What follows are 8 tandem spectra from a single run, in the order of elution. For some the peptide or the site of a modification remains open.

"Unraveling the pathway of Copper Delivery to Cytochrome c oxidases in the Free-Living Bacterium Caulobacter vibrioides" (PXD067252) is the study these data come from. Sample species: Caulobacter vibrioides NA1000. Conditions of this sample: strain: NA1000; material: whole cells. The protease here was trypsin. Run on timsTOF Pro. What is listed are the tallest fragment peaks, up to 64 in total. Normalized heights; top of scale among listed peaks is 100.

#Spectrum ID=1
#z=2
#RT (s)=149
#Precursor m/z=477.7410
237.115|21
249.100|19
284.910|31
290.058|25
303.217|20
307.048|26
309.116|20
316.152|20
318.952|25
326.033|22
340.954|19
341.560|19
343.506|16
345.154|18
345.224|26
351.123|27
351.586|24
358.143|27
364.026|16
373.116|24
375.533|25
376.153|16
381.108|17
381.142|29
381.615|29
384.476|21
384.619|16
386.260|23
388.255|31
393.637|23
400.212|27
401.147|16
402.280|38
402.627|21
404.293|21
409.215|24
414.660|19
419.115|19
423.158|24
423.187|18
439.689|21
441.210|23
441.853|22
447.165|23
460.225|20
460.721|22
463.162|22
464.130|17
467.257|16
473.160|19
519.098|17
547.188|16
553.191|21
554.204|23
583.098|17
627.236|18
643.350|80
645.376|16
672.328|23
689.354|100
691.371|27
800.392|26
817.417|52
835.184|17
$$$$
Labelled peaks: no assignments
Proposed sequence: unknown
Measured neutral mass: 953.467 Da

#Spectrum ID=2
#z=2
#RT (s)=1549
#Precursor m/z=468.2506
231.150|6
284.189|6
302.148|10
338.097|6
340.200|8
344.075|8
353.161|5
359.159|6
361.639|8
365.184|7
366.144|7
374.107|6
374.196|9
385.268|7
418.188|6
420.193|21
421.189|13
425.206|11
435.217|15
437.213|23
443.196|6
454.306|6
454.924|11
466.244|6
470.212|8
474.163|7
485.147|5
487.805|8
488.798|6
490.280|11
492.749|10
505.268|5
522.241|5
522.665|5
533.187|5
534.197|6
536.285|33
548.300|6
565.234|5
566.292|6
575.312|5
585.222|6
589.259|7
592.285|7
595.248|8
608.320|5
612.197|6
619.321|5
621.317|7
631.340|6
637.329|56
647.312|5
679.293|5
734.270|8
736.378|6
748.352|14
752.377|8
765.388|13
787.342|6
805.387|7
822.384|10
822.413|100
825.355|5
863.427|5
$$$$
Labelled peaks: no assignments
Proposed sequence: none found
Measured neutral mass: 934.487 Da

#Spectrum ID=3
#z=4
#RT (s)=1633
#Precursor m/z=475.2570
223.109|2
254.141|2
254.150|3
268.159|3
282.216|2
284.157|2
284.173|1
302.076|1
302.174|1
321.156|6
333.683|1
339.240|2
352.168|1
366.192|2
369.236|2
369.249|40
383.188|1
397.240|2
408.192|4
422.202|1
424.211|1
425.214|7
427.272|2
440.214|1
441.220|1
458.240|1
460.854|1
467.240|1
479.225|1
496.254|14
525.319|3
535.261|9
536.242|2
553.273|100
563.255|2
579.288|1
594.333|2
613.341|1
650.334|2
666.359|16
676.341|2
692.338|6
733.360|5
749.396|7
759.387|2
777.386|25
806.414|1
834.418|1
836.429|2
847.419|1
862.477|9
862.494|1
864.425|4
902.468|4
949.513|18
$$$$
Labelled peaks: no assignments
Proposed sequence: unidentified
Measured neutral mass: 1896.999 Da

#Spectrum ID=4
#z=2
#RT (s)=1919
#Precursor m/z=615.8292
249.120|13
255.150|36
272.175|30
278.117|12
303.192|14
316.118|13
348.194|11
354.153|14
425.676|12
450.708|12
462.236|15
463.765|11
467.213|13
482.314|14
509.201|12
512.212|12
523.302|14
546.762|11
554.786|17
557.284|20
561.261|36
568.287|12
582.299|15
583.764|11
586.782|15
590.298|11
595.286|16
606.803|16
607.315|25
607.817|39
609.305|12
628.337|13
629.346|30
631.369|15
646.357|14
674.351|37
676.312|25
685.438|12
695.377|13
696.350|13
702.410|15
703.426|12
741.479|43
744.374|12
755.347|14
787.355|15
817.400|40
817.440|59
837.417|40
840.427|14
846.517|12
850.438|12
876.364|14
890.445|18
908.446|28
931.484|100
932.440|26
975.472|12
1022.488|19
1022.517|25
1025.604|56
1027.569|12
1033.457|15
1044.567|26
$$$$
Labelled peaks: no assignments
Proposed sequence: unknown
Measured neutral mass: 1229.644 Da

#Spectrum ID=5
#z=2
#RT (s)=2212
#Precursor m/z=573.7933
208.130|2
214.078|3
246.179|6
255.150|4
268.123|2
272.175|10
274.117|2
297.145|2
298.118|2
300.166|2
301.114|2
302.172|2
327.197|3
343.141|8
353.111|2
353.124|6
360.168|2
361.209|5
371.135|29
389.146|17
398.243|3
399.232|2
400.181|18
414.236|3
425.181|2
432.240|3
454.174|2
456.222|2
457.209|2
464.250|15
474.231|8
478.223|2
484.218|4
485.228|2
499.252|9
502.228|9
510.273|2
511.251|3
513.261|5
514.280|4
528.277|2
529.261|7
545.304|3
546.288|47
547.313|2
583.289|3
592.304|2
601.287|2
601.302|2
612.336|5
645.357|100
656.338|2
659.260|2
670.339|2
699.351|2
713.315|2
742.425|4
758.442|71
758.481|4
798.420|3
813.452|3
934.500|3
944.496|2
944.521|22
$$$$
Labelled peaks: no assignments
Proposed sequence: unknown
Measured neutral mass: 1145.572 Da

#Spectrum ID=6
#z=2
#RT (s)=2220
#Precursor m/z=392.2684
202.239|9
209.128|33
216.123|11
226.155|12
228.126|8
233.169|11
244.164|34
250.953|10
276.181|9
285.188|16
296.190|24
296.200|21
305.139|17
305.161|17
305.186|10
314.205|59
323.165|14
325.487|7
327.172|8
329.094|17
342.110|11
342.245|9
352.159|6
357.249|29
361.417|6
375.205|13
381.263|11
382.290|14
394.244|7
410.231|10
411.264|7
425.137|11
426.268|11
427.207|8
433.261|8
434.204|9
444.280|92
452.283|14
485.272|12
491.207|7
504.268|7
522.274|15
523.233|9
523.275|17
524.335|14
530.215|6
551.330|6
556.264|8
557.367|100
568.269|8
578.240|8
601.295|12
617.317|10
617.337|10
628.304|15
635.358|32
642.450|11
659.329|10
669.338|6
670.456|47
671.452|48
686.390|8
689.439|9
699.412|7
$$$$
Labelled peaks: 226.155 y2-H2O, 244.164 y2, 314.205 int(LIS), 357.249 y3, 426.268 y4-H2O, 444.280 y4, 557.367 y5, 670.456 y6
Proposed sequence: ILISLPK (90%)
Modifications: none | Mass error: -5.5 ppm | Matched intensity: 36% | Bonds covered: 5 of 6 | Taxon: Caulobacter vibrioides | Measured neutral mass: 782.522 Da

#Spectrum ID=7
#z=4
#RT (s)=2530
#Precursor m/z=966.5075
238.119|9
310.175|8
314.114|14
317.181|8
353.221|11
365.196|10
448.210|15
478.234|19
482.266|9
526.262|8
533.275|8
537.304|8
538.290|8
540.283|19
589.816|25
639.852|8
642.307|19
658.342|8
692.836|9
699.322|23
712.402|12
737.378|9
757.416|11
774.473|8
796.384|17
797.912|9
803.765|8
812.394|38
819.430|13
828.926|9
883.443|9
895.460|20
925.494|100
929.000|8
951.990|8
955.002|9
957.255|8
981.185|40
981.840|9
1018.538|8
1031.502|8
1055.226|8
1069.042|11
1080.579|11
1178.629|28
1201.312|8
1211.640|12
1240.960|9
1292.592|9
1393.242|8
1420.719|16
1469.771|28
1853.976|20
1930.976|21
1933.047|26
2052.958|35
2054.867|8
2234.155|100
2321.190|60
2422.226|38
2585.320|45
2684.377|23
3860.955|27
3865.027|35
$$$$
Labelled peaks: no assignments
Proposed sequence: not identified
Measured neutral mass: 3862.001 Da
Some peaks fit a peptide that may have been co-isolated: AGHVNYGIIPGVVYTSPEVATVGKTEDELKAEGVAYK (4+, m/z 966.25): 310.175 y2, 365.196 b4, 537.304 y5, 699.322 b7, 737.378 y7, 925.494 b9, 1178.629 b12, 2234.155 y21, 2321.190 y22, 2422.226 y23, 2684.377 y25

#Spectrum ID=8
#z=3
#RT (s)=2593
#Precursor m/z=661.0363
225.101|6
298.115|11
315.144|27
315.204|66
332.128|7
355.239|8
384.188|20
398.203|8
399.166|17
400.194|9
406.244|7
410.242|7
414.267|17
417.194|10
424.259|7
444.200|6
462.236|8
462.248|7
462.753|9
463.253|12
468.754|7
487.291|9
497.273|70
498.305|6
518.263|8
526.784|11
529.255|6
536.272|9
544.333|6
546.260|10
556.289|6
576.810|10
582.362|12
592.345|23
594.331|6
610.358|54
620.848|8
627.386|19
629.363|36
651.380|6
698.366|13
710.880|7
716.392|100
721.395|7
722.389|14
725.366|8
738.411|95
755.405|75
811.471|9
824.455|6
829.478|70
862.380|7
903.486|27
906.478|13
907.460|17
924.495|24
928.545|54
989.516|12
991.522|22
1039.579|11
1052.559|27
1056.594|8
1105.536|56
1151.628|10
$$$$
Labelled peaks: no assignments
Proposed sequence: none found
Measured neutral mass: 1980.087 Da
Some peaks fit a peptide that may have been co-isolated: SPAQILQWQVLSNTVPAK (3+, m/z 660.70): 315.204 y3, 384.188 b4, 497.273 b5, 610.358 b6, 629.363 y6, 716.392 y7, 738.411 b7, 829.478 y8, 924.495 b8, 928.545 y9, 1052.559 b9, 1151.628 b10